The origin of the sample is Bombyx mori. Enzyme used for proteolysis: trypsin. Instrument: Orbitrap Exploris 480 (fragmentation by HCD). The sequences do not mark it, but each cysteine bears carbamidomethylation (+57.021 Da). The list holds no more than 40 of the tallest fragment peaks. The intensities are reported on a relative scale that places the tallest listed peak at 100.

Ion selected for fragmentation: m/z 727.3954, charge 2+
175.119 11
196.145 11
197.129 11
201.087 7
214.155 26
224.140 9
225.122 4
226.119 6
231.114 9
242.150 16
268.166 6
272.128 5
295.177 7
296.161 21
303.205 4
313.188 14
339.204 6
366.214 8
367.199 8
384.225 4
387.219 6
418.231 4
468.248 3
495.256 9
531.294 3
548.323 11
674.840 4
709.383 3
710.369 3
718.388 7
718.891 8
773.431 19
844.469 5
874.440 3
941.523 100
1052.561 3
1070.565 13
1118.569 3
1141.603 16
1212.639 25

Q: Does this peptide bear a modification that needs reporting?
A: No, nothing to report.

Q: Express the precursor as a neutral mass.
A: By the relation M = (m/z − 1.00728) × 2, M is 1452.776 Da.

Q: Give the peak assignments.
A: y1 (175.119); y4 (548.323); y6 (773.431); y6^2+ (387.219); y7 (844.469); y8 (941.523); y9 (1070.565); y10 (1141.603); y11 (1212.639); b2 (242.150); b3 (313.188); b4 (384.225); y4-NH3 (531.294); y9-H2O (1052.561); b2-H2O (224.140); b2-NH3 (225.122); b3-H2O (295.177); b3-NH3 (296.161); b4-H2O (366.214); b4-NH3 (367.199); b5-H2O (495.256); a2 (214.155); precursor-H2O^2+ (718.388); int AE (201.087); int PQ (226.119); int QPL (339.204); precursor-H2O^2+ iso1 (718.891)

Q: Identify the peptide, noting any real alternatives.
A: QLAAEPAPQPLYR
How sure: 99%
Other candidates: none close

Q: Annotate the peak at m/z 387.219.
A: m/z 387.219: y6^2+, the last 6 residues (PQPLYR), charge 2+.

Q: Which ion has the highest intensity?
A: m/z 941.523 is due to y8, that is, the last 8 residues (PAPQPLYR), charge 1+.

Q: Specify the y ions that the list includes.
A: y1, y4, y6, y7, y8, y9, y10 and y11.